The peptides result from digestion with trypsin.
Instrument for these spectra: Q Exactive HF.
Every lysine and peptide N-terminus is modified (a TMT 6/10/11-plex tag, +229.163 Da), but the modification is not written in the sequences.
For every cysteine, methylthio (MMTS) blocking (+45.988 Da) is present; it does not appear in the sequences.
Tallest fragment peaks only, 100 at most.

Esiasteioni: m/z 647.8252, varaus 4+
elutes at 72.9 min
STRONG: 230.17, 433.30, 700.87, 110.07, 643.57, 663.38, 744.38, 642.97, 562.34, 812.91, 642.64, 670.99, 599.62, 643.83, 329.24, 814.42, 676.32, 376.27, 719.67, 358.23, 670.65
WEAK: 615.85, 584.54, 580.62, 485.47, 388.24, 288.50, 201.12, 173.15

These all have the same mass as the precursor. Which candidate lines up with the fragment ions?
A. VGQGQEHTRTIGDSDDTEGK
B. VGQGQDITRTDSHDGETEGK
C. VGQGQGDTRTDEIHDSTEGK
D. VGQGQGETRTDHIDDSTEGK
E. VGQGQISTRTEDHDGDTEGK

Candidate B: VGQGQDITRTDSHDGETEGK. Count the b and y ions that match: 7 for A, 13 for B, 7 for C, 7 for D and 7 for E.

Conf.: 0.99
Ion assignments:
- 110.07: immonium H
- 230.17: whole tag
- 329.24: b1+
- 376.27: y1+
- 433.30: y2+
- 562.34: y3+
- 580.62: b14+++
- 599.62: b15+++
- 642.64: b16+++
- 642.97: b16+++ isotope
- 643.57: p-NH3++++
- 643.83: p-NH3++++ isotope
- 663.38: y4+
- 676.32: b17+++
- 700.87: b11++
- 744.38: b12++
- 812.91: b13++
- 814.42: b6+